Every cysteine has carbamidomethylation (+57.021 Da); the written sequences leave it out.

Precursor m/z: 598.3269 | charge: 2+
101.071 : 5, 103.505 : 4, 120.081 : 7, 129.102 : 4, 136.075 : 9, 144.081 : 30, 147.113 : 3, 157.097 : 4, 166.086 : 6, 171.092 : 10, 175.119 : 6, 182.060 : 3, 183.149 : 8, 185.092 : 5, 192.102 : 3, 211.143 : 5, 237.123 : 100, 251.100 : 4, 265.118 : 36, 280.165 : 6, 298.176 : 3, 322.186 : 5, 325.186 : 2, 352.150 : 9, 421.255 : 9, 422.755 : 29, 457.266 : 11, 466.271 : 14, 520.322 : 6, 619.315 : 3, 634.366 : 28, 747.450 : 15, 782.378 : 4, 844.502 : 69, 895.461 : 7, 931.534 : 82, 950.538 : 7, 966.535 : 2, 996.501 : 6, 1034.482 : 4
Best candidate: TYSPLNVVFR
Assignment confidence: 0.99
Modified residues: none
Calculated monoisotopic mass: 1194.6397 Da
Matched intensity: 82%
Cleavages seen: 8 of 9
Order taken from the database: T1-Y2
Ion assignments: 175.12 = y1 +R, 322.19 = y2 +F, 421.26 = y3 +V, 520.32 = y4 +V, 634.37 = y5 +N, 747.45 = y6 +L, 844.50 = y7 +P, 422.76 = y7++, 931.53 = y8 +S, 466.27 = y8++, 265.12 = b2 +TY, 352.15 = b3 +S, 457.27 = y8-H2O++, 237.12 = a2, 157.10 = int. SP-CO, 183.15 = int. PL-CO, 185.09 = int. SP, 211.14 = int. PL, 280.17 = int. SPL-H2O, 298.18 = int. SPL, 325.19 = int. PLN, 120.08 = imm(F), 136.08 = imm(Y)

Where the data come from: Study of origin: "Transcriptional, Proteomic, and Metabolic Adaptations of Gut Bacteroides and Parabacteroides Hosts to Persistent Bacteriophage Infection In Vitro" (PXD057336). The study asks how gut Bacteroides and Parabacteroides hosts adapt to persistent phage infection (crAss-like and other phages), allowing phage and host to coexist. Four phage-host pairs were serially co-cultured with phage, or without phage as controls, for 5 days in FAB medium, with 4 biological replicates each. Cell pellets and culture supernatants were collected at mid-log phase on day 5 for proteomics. Enzyme: trypsin. How were the spectra acquired? On Orbitrap Exploris 480, using HCD.